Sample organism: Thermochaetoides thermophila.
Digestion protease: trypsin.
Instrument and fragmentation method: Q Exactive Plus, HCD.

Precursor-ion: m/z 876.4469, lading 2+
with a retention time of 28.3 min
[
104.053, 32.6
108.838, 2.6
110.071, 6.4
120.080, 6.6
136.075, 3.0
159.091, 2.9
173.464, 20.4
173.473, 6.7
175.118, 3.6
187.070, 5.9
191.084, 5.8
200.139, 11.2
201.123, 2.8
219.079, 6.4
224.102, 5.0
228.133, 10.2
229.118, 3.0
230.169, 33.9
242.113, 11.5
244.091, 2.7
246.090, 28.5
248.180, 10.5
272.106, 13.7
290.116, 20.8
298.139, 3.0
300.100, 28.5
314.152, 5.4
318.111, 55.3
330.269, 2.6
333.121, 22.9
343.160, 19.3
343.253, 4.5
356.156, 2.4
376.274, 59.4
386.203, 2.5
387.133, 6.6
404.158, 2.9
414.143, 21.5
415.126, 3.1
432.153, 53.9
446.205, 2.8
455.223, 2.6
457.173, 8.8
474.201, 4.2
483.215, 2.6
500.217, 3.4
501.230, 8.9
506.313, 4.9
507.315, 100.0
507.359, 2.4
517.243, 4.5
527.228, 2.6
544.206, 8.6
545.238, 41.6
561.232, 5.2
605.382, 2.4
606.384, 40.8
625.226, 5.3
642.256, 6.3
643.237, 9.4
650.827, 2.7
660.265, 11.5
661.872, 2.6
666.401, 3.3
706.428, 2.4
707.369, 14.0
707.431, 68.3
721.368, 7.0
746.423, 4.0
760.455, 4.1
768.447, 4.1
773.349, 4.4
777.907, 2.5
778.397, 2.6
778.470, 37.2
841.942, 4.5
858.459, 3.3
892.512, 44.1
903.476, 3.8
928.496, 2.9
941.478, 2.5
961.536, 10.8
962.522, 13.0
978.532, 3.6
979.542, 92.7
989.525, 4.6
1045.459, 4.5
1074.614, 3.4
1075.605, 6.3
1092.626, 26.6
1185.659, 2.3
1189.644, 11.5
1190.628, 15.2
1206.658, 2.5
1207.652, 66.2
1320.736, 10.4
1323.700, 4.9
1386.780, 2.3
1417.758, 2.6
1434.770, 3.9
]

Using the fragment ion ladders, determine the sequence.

Precursor m/z = 876.4469, charge = 2+, neutral mass = 1750.879 Da.

y ladder from the C-terminus, baseline water + proton = 19.018:
y1 376.274: +357.256 = K(+229.16)
y2 507.315: +131.041 = M
y3 606.384: +99.069 = V
y4 707.431: +101.047 = T
y5 778.470: +71.039 = A
y6 892.512: +114.042 = N
y7 979.542: +87.030 = S
y8 1092.626: +113.084 = L/I
y9 1207.652: +115.026 = D
y10 1320.736: +113.084 = L/I
y11 1434.770: +114.034 = N
MH+ exceeds the last y ion by 317.12, corresponding to tentatively M + W, order unknown

b-ion series, N-terminus onward, starting at 1.007 (a proton):
b(n) 187.070: +186.063 = tentatively W, or A + D, or E + G, order unknown
b(n) 318.111: +131.041 = M
b(n) 432.153: +114.042 = N
b(n) 545.238: +113.085 = L/I
b(n) 660.265: +115.027 = D
b(n) 773.349: +113.084 = L/I
b(n) 1045.459: +272.110 = a stretch that the mass alone does not identify

What the steps support is <186.063>MNLDLSNATVMK[+229.1629]; they leave the rest open. Each L may be isoleucine.

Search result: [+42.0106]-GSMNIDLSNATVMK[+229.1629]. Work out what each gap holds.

- [+42.0106]-GS: calculated 186.064, observed 186.063
Whole peptide: calculated 1750.880 Da, measured 1750.879.

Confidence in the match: very high, 99%
Peak labels: 376.274 [y1] | 507.315 [y2] | 606.384 [y3] | 707.431 [y4] | 778.470 [y5] | 892.512 [y6] | 979.542 [y7] | 1092.626 [y8] | 1207.652 [y9] | 1320.736 [y10] | 1434.770 [y11] | 187.070 [b2] | 318.111 [b3] | 432.153 [b4] | 545.238 [b5] | 660.265 [b6] | 773.349 [b7] | 1045.459 [b10] | 760.455 [y5-H2O] | 961.536 [y7-H2O] | 962.522 [y7-NH3] | 1074.614 [y8-H2O] | 1075.605 [y8-NH3] | 1189.644 [y9-H2O] | 1190.628 [y9-NH3] | 1417.758 [y11-NH3] | 300.100 [b3-H2O] | 414.143 [b4-H2O] | 415.126 [b4-NH3] | 527.228 [b5-H2O] | 642.256 [b6-H2O] | 643.237 [b6-NH3] | 290.116 [a3] | 404.158 [a4] | 517.243 [a5] | 191.084 [internal SM-CO] | 200.139 [internal NI-CO] | 201.123 [internal LS] | 219.079 [internal SM] | 228.133 [internal NI] | 229.118 [internal ID] | 246.090 [internal MN] | 333.121 [internal SMN] | 343.160 [internal NID] | 386.203 [internal LSNA] | 446.205 [internal SMNI] | 474.201 [internal MNID] | 104.053 [imm M] | 230.169 [cleaved tag]